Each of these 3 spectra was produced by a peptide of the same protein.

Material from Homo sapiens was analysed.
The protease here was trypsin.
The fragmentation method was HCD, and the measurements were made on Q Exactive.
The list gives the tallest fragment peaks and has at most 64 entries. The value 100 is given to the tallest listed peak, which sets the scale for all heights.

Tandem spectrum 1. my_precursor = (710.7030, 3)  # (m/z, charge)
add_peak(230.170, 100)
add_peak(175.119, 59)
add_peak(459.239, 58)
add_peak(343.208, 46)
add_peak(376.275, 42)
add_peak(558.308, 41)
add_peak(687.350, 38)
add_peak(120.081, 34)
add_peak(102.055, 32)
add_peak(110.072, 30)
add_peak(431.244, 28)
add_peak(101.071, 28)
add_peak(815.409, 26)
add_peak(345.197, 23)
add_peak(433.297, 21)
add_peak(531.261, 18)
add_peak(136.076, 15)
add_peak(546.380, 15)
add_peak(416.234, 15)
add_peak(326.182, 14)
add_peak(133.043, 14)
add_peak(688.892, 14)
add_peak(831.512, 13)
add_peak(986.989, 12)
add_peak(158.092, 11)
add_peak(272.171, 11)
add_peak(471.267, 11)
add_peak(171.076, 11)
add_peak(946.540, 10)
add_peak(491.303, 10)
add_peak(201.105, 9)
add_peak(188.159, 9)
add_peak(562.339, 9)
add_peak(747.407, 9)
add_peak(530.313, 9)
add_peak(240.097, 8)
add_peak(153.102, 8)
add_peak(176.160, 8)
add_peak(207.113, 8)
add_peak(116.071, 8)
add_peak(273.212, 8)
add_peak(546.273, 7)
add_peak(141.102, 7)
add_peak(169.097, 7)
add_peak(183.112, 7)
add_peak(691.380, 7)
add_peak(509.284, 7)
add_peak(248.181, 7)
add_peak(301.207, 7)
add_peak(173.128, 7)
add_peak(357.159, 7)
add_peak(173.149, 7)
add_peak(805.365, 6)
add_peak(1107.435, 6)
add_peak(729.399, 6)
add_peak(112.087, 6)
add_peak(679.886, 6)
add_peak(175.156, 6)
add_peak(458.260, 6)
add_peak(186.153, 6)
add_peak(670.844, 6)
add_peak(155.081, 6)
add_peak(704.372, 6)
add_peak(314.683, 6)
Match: [TMT6plex]-ADDK[TMT6plex]ETCFAEEGK[TMT6plex]
Confidence in the match: 99%
Annotated peaks:
add_peak(230.170, 100) "cleaved tag"
add_peak(175.119, 59) "n/a"
add_peak(459.239, 58) "n/a"
add_peak(343.208, 46) "n/a"
add_peak(376.275, 42) "y1"
add_peak(558.308, 41) "n/a"
add_peak(687.350, 38) "n/a"
add_peak(120.081, 34) "imm. F"
add_peak(102.055, 32) "imm. E"
add_peak(110.072, 30) "n/a"
add_peak(431.244, 28) "n/a"
add_peak(101.071, 28) "n/a"
add_peak(815.409, 26) "n/a"
add_peak(345.197, 23) "n/a"
add_peak(433.297, 21) "y2"
add_peak(531.261, 18) "b3"
add_peak(136.076, 15) "n/a"
add_peak(546.380, 15) "n/a"
add_peak(416.234, 15) "b2"
add_peak(326.182, 14) "n/a"
add_peak(133.043, 14) "n/a"
add_peak(688.892, 14) "n/a"
add_peak(831.512, 13) "n/a"
add_peak(986.989, 12) "n/a"
add_peak(158.092, 11) "n/a"
add_peak(272.171, 11) "n/a"
add_peak(471.267, 11) "n/a"
add_peak(171.076, 11) "n/a"
add_peak(946.540, 10) "n/a"
add_peak(491.303, 10) "n/a"
add_peak(201.105, 9) "n/a"
add_peak(188.159, 9) "n/a"
add_peak(562.339, 9) "y3"
add_peak(747.407, 9) "n/a"
add_peak(530.313, 9) "n/a"
add_peak(240.097, 8) "n/a"
add_peak(153.102, 8) "n/a"
add_peak(176.160, 8) "n/a"
add_peak(207.113, 8) "n/a"
add_peak(116.071, 8) "n/a"
add_peak(273.212, 8) "a1"
add_peak(546.273, 7) "n/a"
add_peak(141.102, 7) "n/a"
add_peak(169.097, 7) "n/a"
add_peak(183.112, 7) "n/a"
add_peak(691.380, 7) "y4"
add_peak(509.284, 7) "b5++"
add_peak(248.181, 7) "n/a"
add_peak(301.207, 7) "b1"
add_peak(173.128, 7) "n/a"
add_peak(357.159, 7) "n/a"
add_peak(173.149, 7) "n/a"
add_peak(805.365, 6) "n/a"
add_peak(1107.435, 6) "n/a"
add_peak(729.399, 6) "n/a"
add_peak(112.087, 6) "n/a"
add_peak(679.886, 6) "n/a"
add_peak(175.156, 6) "n/a"
add_peak(458.260, 6) "n/a"
add_peak(186.153, 6) "n/a"
add_peak(670.844, 6) "n/a"
add_peak(155.081, 6) "n/a"
add_peak(704.372, 6) "n/a"
add_peak(314.683, 6) "n/a"

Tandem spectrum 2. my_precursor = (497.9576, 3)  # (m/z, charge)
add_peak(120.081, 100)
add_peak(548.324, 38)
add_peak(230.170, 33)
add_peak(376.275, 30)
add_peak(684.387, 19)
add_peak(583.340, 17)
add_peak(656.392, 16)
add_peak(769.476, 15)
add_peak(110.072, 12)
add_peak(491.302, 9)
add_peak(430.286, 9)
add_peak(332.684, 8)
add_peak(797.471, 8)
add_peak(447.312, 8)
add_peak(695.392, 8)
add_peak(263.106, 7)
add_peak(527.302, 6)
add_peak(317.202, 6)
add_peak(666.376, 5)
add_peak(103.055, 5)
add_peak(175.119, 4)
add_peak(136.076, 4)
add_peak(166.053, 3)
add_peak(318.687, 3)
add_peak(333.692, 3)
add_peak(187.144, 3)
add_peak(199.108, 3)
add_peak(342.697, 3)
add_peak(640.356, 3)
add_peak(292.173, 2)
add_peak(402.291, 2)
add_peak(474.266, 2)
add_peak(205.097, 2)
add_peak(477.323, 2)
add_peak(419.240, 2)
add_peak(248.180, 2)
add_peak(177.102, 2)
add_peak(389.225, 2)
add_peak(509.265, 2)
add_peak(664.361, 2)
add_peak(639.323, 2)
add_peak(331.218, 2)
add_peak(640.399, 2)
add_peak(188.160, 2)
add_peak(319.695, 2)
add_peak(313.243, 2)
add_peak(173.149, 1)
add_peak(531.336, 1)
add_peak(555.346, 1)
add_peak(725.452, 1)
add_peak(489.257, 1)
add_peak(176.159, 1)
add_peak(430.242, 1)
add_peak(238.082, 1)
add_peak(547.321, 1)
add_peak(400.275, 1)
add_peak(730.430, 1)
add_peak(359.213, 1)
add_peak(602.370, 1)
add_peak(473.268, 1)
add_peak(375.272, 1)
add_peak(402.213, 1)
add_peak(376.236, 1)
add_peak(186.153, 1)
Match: [TMT6plex]-SLH[Oxidation]TLFGDK[TMT6plex]
Confidence in the match: 90%
Annotated peaks:
add_peak(120.081, 100) "imm. F"
add_peak(548.324, 38) "y3"
add_peak(230.170, 33) "cleaved tag"
add_peak(376.275, 30) "y1"
add_peak(684.387, 19) "b4"
add_peak(583.340, 17) "b3"
add_peak(656.392, 16) "a4"
add_peak(769.476, 15) "a5"
add_peak(110.072, 12) "imm. H"
add_peak(491.302, 9) "y2"
add_peak(430.286, 9) "b2"
add_peak(332.684, 8) "n/a"
add_peak(797.471, 8) "b5"
add_peak(447.312, 8) "n/a"
add_peak(695.392, 8) "y4"
add_peak(263.106, 7) "n/a"
add_peak(527.302, 6) "n/a"
add_peak(317.202, 6) "b1"
add_peak(666.376, 5) "b4-H2O"
add_peak(103.055, 5) "n/a"
add_peak(175.119, 4) "n/a"
add_peak(136.076, 4) "n/a"
add_peak(166.053, 3) "n/a"
add_peak(318.687, 3) "n/a"
add_peak(333.692, 3) "b4-H2O++"
add_peak(187.144, 3) "n/a"
add_peak(199.108, 3) "n/a"
add_peak(342.697, 3) "b4++"
add_peak(640.356, 3) "n/a"
add_peak(292.173, 2) "b3++"
add_peak(402.291, 2) "a2"
add_peak(474.266, 2) "n/a"
add_peak(205.097, 2) "internal FG"
add_peak(477.323, 2) "n/a"
add_peak(419.240, 2) "n/a"
add_peak(248.180, 2) "n/a"
add_peak(177.102, 2) "internal FG-CO"
add_peak(389.225, 2) "n/a"
add_peak(509.265, 2) "n/a"
add_peak(664.361, 2) "n/a"
add_peak(639.323, 2) "n/a"
add_peak(331.218, 2) "n/a"
add_peak(640.399, 2) "n/a"
add_peak(188.160, 2) "n/a"
add_peak(319.695, 2) "n/a"
add_peak(313.243, 2) "n/a"
add_peak(173.149, 1) "n/a"
add_peak(531.336, 1) "n/a"
add_peak(555.346, 1) "a3"
add_peak(725.452, 1) "n/a"
add_peak(489.257, 1) "n/a"
add_peak(176.159, 1) "n/a"
add_peak(430.242, 1) "n/a"
add_peak(238.082, 1) "n/a"
add_peak(547.321, 1) "n/a"
add_peak(400.275, 1) "n/a"
add_peak(730.430, 1) "n/a"
add_peak(359.213, 1) "n/a"
add_peak(602.370, 1) "n/a"
add_peak(473.268, 1) "n/a"
add_peak(375.272, 1) "n/a"
add_peak(402.213, 1) "n/a"
add_peak(376.236, 1) "n/a"
add_peak(186.153, 1) "n/a"

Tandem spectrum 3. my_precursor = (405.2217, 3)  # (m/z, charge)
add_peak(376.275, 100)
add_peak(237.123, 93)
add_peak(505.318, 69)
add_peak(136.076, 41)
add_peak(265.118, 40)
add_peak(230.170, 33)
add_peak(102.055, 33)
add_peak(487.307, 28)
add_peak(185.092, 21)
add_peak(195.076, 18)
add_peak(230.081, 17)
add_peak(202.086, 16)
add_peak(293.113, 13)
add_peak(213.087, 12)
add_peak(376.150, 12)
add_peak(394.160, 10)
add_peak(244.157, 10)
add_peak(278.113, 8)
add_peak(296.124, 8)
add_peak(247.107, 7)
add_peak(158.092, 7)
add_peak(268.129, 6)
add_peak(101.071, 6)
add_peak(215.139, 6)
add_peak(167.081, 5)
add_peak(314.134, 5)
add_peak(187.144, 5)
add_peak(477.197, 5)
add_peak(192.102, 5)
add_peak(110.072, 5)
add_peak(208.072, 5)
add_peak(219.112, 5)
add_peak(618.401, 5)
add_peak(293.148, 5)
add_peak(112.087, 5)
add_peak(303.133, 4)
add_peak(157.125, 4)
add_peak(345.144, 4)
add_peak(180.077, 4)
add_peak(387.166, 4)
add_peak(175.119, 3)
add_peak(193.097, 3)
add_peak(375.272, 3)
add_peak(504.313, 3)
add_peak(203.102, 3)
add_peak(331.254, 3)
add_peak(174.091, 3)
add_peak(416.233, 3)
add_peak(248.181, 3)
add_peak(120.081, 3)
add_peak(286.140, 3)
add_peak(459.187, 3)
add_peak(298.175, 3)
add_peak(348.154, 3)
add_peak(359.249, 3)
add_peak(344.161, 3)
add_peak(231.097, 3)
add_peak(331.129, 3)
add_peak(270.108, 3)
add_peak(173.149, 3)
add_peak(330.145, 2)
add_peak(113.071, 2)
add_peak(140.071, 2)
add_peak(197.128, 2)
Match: TYETTLEK[TMT6plex]
Confidence in the match: 98%
Annotated peaks:
add_peak(376.275, 100) "y1"
add_peak(237.123, 93) "a2"
add_peak(505.318, 69) "y2"
add_peak(136.076, 41) "imm. Y"
add_peak(265.118, 40) "b2"
add_peak(230.170, 33) "cleaved tag"
add_peak(102.055, 33) "imm. E"
add_peak(487.307, 28) "y2-H2O"
add_peak(185.092, 21) "internal TT-H2O"
add_peak(195.076, 18) "n/a"
add_peak(230.081, 17) "n/a"
add_peak(202.086, 16) "n/a"
add_peak(293.113, 13) "internal YE"
add_peak(213.087, 12) "internal ET-H2O"
add_peak(376.150, 12) "b3-H2O"
add_peak(394.160, 10) "b3"
add_peak(244.157, 10) "y2-H2O++"
add_peak(278.113, 8) "n/a"
add_peak(296.124, 8) "n/a"
add_peak(247.107, 7) "b2-H2O"
add_peak(158.092, 7) "n/a"
add_peak(268.129, 6) "n/a"
add_peak(101.071, 6) "n/a"
add_peak(215.139, 6) "internal TL"
add_peak(167.081, 5) "n/a"
add_peak(314.134, 5) "n/a"
add_peak(187.144, 5) "internal TL-CO"
add_peak(477.197, 5) "b4-H2O"
add_peak(192.102, 5) "n/a"
add_peak(110.072, 5) "n/a"
add_peak(208.072, 5) "n/a"
add_peak(219.112, 5) "n/a"
add_peak(618.401, 5) "y3"
add_peak(293.148, 5) "n/a"
add_peak(112.087, 5) "n/a"
add_peak(303.133, 4) "n/a"
add_peak(157.125, 4) "n/a"
add_peak(345.144, 4) "n/a"
add_peak(180.077, 4) "n/a"
add_peak(387.166, 4) "n/a"
add_peak(175.119, 3) "n/a"
add_peak(193.097, 3) "n/a"
add_peak(375.272, 3) "n/a"
add_peak(504.313, 3) "n/a"
add_peak(203.102, 3) "internal TT"
add_peak(331.254, 3) "n/a"
add_peak(174.091, 3) "n/a"
add_peak(416.233, 3) "n/a"
add_peak(248.181, 3) "n/a"
add_peak(120.081, 3) "n/a"
add_peak(286.140, 3) "n/a"
add_peak(459.187, 3) "n/a"
add_peak(298.175, 3) "n/a"
add_peak(348.154, 3) "n/a"
add_peak(359.249, 3) "y1-NH3"
add_peak(344.161, 3) "n/a"
add_peak(231.097, 3) "internal ET"
add_peak(331.129, 3) "n/a"
add_peak(270.108, 3) "n/a"
add_peak(173.149, 3) "n/a"
add_peak(330.145, 2) "n/a"
add_peak(113.071, 2) "n/a"
add_peak(140.071, 2) "n/a"
add_peak(197.128, 2) "internal TL-H2O"

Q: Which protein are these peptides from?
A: Albumin (ALB, P02768).

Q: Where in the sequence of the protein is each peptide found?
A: SLHTLFGDK (89-97), TYETTLEK (376-383), ADDKETCFAEEGK (585-597).

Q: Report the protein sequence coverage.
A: A total of 30 of 609 residues (5%).